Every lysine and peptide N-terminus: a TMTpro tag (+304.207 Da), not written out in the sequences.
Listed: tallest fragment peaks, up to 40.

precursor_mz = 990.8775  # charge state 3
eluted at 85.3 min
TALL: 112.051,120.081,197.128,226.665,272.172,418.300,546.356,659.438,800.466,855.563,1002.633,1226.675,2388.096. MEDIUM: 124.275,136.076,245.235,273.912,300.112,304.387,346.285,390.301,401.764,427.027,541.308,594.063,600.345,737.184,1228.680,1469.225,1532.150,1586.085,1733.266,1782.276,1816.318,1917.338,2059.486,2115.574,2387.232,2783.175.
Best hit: LQLPVFLQQMQNPESLSILTNPR - 90%
Theoretical neutral mass: 2969.6333 Da; Precursor mass error: -7.6 ppm; Intensity explained: 47%; Cleavages seen: 9 of 22
Fragment ions:
y2: 272.172
y5: 600.345
y7: 800.466
y11: 1226.675
b1: 418.300
b2: 546.356
b3: 659.438
b5: 855.563
b6: 1002.633
a1: 390.301
internal PV: 197.128
imm F: 120.081

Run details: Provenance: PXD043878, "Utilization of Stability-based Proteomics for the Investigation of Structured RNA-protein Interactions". The material is from Homo sapiens. Experimental condition: strain: LNCaP; material: nuclear lysate. Protein cleavage by trypsin. Spectra from Orbitrap Exploris 480, fragmentation method HCD.